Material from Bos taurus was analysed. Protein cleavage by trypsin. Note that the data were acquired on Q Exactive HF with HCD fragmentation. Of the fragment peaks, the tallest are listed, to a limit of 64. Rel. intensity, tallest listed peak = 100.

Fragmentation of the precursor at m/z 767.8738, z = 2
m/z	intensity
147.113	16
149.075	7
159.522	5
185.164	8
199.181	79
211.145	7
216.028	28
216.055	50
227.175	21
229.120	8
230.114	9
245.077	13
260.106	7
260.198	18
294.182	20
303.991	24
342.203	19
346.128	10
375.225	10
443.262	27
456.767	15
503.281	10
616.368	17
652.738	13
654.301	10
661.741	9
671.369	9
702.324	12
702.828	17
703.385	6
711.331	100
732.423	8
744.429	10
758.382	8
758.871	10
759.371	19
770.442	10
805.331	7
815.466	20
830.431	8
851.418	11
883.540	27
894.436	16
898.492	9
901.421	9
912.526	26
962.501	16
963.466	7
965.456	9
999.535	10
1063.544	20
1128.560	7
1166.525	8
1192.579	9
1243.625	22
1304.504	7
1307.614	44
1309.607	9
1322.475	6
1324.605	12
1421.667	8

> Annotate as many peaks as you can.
[(147.113, "y1"), (294.182, "y2"), (851.418, "y7"), (965.456, "y8"), (1166.525, "y10"), (1324.605, "y12"), (1421.667, "y13"), (711.331, "y13^2"), (211.145, "b2"), (702.324, "y13-H2O^2"), (758.871, "p-H2O^2"), (702.828, "y13-H2O^2 iso1")]

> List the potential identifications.
1. IPGTSNNGLEEEFK | near certain

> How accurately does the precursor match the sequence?
The calculated m/z comes out at 767.8728, for an error of +1.3 ppm.

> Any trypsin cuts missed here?
None.